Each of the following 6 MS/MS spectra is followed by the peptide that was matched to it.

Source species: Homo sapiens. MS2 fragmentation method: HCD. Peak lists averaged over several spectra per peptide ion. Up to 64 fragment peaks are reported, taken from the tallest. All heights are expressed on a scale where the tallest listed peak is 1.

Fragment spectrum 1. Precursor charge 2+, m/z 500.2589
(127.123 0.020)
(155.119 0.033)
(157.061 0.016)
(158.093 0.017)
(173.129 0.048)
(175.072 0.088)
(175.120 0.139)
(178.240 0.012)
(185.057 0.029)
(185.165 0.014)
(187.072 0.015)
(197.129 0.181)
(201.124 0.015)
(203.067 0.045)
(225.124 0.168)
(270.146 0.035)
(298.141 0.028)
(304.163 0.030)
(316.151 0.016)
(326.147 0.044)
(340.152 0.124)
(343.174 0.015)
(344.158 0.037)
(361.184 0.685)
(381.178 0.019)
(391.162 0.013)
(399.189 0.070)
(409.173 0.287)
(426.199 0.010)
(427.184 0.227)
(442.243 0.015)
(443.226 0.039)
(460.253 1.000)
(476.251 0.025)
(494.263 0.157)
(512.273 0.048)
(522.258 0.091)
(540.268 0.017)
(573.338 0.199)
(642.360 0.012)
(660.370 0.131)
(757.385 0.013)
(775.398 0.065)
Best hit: Q(pyro)LDSIVGER
Probability: 99%
Monoisotopic mass: 998.5033 Da
Explained intensity: 91%
What each peak is:
| m/z | ion |
|---|---|
| 158.093 | y1-NH3 |
| 173.129 | int(SI-CO) |
| 175.072 | int(DS-CO) |
| 175.120 | y1 |
| 185.057 | int(DS-H2O) |
| 187.072 | int(GE) |
| 197.129 | a2 |
| 201.124 | int(SI) |
| 203.067 | int(DS) |
| 225.124 | b2 |
| 298.141 | int(LDS-H2O) |
| 304.163 | y2 |
| 316.151 | int(LDS) |
| 340.152 | b3 |
| 343.174 | y3-H2O |
| 344.158 | y3-NH3 |
| 361.184 | y3 |
| 399.189 | a4 |
| 409.173 | b4-H2O |
| 427.184 | b4 |
| 442.243 | y4-H2O |
| 443.226 | y4-NH3 |
| 460.253 | y4 |
| 512.273 | a5 |
| 522.258 | b5-H2O |
| 540.268 | b5 |
| 573.338 | y5 |
| 642.360 | y6-H2O |
| 660.370 | y6 |
| 757.385 | y7-H2O |
| 775.398 | y7 |

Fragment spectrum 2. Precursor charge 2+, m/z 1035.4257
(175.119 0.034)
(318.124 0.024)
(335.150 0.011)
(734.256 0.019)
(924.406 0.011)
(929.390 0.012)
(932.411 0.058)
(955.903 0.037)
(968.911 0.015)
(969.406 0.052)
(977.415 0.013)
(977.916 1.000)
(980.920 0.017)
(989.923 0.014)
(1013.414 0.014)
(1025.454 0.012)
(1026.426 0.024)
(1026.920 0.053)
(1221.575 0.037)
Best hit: DPC(cam)C(cam)C(cam)RPVTC(cam)QTTVC(cam)R
Probability: 90%
Monoisotopic mass: 2068.8369 Da
Explained intensity: 90%
What each peak is:
| m/z | ion |
|---|---|
| 175.119 | y1 |
| 318.124 | y2-NH3 |
| 335.150 | y2 |
| 734.256 | int(PC(cam)C(cam)C(cam)R) |
| 924.406 | y7 |
| 929.390 | y14++ |
| 968.911 | y15-H2O++ |
| 969.406 | y15-NH3++ |
| 977.916 | y15++ |
| 1025.454 | y8 |
| 1026.426 | prec-H2O++ |
| 1026.920 | prec-NH3++ |
| 1221.575 | y10 |

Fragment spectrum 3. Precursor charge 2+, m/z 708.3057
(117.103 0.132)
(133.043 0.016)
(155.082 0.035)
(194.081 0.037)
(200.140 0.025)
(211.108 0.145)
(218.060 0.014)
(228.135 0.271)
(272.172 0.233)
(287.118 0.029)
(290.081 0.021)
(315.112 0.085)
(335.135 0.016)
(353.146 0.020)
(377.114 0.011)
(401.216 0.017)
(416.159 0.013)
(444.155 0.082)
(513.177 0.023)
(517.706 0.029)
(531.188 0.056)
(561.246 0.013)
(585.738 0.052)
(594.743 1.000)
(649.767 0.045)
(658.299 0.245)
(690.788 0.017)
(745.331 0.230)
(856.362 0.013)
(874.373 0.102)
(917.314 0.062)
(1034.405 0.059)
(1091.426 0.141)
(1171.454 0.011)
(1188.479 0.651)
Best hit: VQPGC(cam)ESPC(cam)EPR
Probability: 99%
Monoisotopic mass: 1414.5969 Da
Explained intensity: 91%
From protein: Keratin-associated protein 3-1 (KRTAP3-1, Q9BYR8)
Protein's organism: Homo sapiens
What each peak is:
| m/z | ion |
|---|---|
| 133.043 | immonium C(cam) |
| 155.082 | int(PG) |
| 200.140 | a2 |
| 211.108 | b2-NH3 |
| 218.060 | int(GC(cam)) |
| 228.135 | b2 |
| 272.172 | y2 |
| 290.081 | int(C(cam)E) |
| 315.112 | int(PGC(cam)) |
| 377.114 | int(C(cam)ES) |
| 401.216 | y3 |
| 444.155 | int(PGC(cam)E) |
| 517.706 | y8++ |
| 531.188 | int(PGC(cam)ES) |
| 561.246 | y4 |
| 585.738 | y10-H2O++ |
| 594.743 | y10++ |
| 649.767 | y11-H2O++ |
| 658.299 | y5 |
| 745.331 | y6 |
| 856.362 | y7-H2O |
| 874.373 | y7 |
| 1034.405 | y8 |
| 1091.426 | y9 |
| 1171.454 | y10-NH3 |
| 1188.479 | y10 |

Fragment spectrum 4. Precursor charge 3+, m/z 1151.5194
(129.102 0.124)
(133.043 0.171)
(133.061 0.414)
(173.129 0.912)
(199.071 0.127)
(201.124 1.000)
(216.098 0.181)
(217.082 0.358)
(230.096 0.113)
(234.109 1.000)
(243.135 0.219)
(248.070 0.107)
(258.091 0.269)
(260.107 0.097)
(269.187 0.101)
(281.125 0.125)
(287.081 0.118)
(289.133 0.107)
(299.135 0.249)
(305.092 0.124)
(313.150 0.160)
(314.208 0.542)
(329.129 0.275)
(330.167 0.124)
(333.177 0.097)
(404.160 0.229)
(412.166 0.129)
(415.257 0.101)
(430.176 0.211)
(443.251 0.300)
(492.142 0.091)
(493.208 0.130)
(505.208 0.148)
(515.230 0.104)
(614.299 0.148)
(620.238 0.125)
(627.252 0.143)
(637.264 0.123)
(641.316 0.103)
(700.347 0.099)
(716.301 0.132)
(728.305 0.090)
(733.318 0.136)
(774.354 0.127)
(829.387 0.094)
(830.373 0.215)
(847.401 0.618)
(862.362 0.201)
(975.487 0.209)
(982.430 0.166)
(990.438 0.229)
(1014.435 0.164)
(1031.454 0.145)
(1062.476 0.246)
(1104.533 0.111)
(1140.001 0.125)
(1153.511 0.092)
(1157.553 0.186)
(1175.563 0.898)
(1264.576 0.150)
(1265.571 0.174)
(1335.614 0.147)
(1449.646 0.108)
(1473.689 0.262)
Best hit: SLLESEDC(cam)KLPSNPC(cam)ATTNAC(cam)EKPIGSC(cam)VTN
Probability: 99%
Monoisotopic mass: 3451.5364 Da
Explained intensity: 86%
From protein: Keratin, type I cuticular Ha3-II (KRT33B, Q14525)
Protein's organism: Homo sapiens
What each peak is:
| m/z | ion |
|---|---|
| 133.043 | immonium C(cam) |
| 133.061 | y1 |
| 173.129 | a2 |
| 201.124 | b2 |
| 216.098 | y2-H2O |
| 217.082 | y2-NH3 |
| 230.096 | int(PC(cam)-CO) |
| 234.109 | y2 |
| 243.135 | int(LE) |
| 248.070 | int(SC(cam)) |
| 258.091 | int(PC(cam)) |
| 260.107 | int(C(cam)V) |
| 281.125 | int(PSN-H2O) |
| 287.081 | int(GSC(cam)-H2O) |
| 289.133 | int(C(cam)K) |
| 299.135 | int(PSN) |
| 305.092 | int(GSC(cam)) |
| 314.208 | b3 |
| 329.129 | int(PC(cam)A) |
| 330.167 | int(LES) |
| 333.177 | y3 |
| 404.160 | int(DC(cam)K) |
| 415.257 | a4 |
| 430.176 | int(PC(cam)AT) |
| 443.251 | b4 |
| 492.142 | int(SEDC(cam)) |
| 493.208 | y4 |
| 515.230 | int(C(cam)EKP) |
| 614.299 | int(PIGSC(cam)V) |
| 620.238 | y6-NH3 |
| 627.252 | int(PSNPC(cam)A) |
| 637.264 | y6 |
| 641.316 | b6-H2O |
| 733.318 | y7-NH3 |
| 774.354 | b7 |
| 829.387 | y8-H2O |
| 830.373 | y8-NH3 |
| 847.401 | y8 |
| 975.487 | y9 |
| 990.438 | y18++ |
| 1062.476 | b9 |
| 1104.533 | y10 |
| 1157.553 | b10-H2O |
| 1175.563 | b10 |
| 1264.576 | y11 |
| 1265.571 | y11 isotope |
| 1335.614 | y12 |
| 1449.646 | y13 |
| 1473.689 | b13 |

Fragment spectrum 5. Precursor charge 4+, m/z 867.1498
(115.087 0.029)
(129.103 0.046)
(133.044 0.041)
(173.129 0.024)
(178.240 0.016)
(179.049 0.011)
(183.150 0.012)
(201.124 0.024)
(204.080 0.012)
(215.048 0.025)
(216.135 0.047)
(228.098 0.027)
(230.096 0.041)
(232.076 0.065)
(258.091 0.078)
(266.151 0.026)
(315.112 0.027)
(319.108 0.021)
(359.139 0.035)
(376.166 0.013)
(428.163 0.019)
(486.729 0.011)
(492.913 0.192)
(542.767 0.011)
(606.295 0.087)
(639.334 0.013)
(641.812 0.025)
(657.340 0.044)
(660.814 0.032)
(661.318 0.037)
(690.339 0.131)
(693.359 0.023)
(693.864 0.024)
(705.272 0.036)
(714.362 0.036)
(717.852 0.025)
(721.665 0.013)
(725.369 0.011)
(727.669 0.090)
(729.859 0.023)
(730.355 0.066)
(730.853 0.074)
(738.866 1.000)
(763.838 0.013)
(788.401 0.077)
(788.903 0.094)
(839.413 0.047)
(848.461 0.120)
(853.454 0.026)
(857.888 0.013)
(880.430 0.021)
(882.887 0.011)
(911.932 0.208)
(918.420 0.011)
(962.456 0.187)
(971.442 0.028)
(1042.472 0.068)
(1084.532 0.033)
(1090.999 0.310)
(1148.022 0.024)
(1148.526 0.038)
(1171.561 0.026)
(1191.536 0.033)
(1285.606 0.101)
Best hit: AC(cam)SKPIGPC(cam)LSNPC(cam)TSC(cam)VPPAPC(cam)TPC(cam)APRPR
Probability: 99%
Monoisotopic mass: 3464.5702 Da
Explained intensity: 86%
From protein: Keratin, type I cuticular Ha1 (KRT31, Q15323)
Protein's organism: Homo sapiens
What each peak is:
| m/z | ion |
|---|---|
| 133.044 | immonium C(cam) |
| 173.129 | int(LS-CO) |
| 201.124 | int(LS) |
| 204.080 | a2 |
| 216.135 | int(SK) |
| 230.096 | int(PC(cam)-CO) |
| 232.076 | b2 |
| 258.091 | int(PC(cam)) |
| 266.151 | int(PPA) |
| 315.112 | int(GPC(cam)) |
| 319.108 | b3 |
| 359.139 | int(PC(cam)T) |
| 376.166 | int(C(cam)SK) |
| 492.913 | y13+++ |
| 542.767 | b10++ |
| 606.295 | y10++ |
| 639.334 | b6-H2O |
| 641.812 | y11++ |
| 657.340 | b6 |
| 690.339 | y12++ |
| 705.272 | int(PC(cam)TSC(cam)V) |
| 714.362 | b7 |
| 727.669 | y19+++ |
| 729.859 | y13-H2O++ |
| 730.355 | y13-NH3++ |
| 730.853 | y13-NH3++ isotope |
| 738.866 | y13++ |
| 788.401 | y14++ |
| 788.903 | y14++ isotope |
| 853.454 | y7 |
| 911.932 | y16++ |
| 962.456 | y17++ |
| 971.442 | b9 |
| 1042.472 | y18++ |
| 1084.532 | b10 |
| 1090.999 | y19++ |
| 1148.022 | y20++ |
| 1148.526 | y20++ isotope |
| 1171.561 | b11 |
| 1191.536 | y21++ |
| 1285.606 | b12 |

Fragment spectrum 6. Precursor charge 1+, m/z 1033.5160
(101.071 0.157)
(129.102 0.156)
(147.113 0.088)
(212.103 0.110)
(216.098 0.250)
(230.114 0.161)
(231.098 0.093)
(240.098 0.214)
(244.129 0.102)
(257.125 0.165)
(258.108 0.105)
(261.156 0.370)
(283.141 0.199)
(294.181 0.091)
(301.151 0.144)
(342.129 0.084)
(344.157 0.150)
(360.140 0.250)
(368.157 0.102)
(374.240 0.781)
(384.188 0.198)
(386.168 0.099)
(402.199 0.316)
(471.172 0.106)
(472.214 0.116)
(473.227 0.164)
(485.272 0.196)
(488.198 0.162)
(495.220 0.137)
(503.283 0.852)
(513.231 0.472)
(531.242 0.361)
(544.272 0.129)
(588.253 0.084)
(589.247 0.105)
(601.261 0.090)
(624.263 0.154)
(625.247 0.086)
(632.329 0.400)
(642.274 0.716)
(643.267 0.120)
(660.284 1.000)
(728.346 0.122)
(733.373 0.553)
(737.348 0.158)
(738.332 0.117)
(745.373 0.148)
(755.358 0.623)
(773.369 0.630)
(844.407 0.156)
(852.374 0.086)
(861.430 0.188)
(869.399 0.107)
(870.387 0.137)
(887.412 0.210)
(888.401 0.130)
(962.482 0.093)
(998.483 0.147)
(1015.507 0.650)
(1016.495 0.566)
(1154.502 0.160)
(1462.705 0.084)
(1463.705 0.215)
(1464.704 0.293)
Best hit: ATQTEELNK
Probability: 99%
Monoisotopic mass: 1032.5088 Da
Explained intensity: 75%
What each peak is:
| m/z | ion |
|---|---|
| 101.071 | immonium Q |
| 129.102 | y1-H2O |
| 147.113 | y1 |
| 212.103 | int(TQ-H2O) |
| 230.114 | int(TQ) |
| 231.098 | int(TE) |
| 261.156 | y2 |
| 301.151 | b3 |
| 342.129 | int(TEE-H2O) |
| 360.140 | int(TEE) |
| 374.240 | y3 |
| 384.188 | b4-H2O |
| 402.199 | b4 |
| 473.227 | int(TEEL) |
| 485.272 | y4-H2O |
| 488.198 | int(QTEE) |
| 503.283 | y4 |
| 513.231 | b5-H2O |
| 531.242 | b5 |
| 632.329 | y5 |
| 642.274 | b6-H2O |
| 643.267 | b6-H2O isotope |
| 660.284 | b6 |
| 733.373 | y6 |
| 745.373 | a7 |
| 755.358 | b7-H2O |
| 773.369 | b7 |
| 844.407 | y7-NH3 |
| 861.430 | y7 |
| 869.399 | b8-H2O |
| 870.387 | b8-NH3 |
| 887.412 | b8 |
| 888.401 | b8 isotope |
| 962.482 | y8 |
| 1015.507 | prec-H2O |
| 1016.495 | prec-NH3 |